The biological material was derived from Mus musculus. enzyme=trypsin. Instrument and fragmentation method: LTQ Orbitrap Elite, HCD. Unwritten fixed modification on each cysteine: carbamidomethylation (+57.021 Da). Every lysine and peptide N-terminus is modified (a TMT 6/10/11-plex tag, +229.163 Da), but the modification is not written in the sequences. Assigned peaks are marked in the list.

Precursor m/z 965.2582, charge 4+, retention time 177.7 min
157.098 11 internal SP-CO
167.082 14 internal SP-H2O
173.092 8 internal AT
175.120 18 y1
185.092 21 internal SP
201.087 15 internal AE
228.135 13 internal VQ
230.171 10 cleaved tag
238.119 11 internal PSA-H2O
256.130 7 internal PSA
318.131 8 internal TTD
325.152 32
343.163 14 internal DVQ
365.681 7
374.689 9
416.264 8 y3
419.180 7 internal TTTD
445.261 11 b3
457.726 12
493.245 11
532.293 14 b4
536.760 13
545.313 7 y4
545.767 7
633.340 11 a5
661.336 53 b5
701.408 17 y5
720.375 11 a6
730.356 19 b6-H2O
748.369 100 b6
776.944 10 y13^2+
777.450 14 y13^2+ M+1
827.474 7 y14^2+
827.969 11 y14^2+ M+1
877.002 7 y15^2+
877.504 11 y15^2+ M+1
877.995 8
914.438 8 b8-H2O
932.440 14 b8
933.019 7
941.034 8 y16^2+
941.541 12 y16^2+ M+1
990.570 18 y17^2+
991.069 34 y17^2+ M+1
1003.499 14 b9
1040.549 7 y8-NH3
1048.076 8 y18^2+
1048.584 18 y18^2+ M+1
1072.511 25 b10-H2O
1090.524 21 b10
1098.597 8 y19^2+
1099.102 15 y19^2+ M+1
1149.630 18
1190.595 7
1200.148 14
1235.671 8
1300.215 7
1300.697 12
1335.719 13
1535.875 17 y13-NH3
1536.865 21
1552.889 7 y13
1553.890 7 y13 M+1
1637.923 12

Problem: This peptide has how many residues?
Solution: 35 residues in total.

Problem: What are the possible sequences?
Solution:
1. GSASESPSASVAEATTTDVQVTPTALLQLDREQIR | 0.99

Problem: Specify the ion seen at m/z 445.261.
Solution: The ion b3 accounts for m/z 445.261: the first 3 residues (GSA), charge 1+.

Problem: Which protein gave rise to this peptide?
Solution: Ribosomal L1 domain-containing protein 1 (Rsl1d1, Q8BVY0), residues 3 to 37.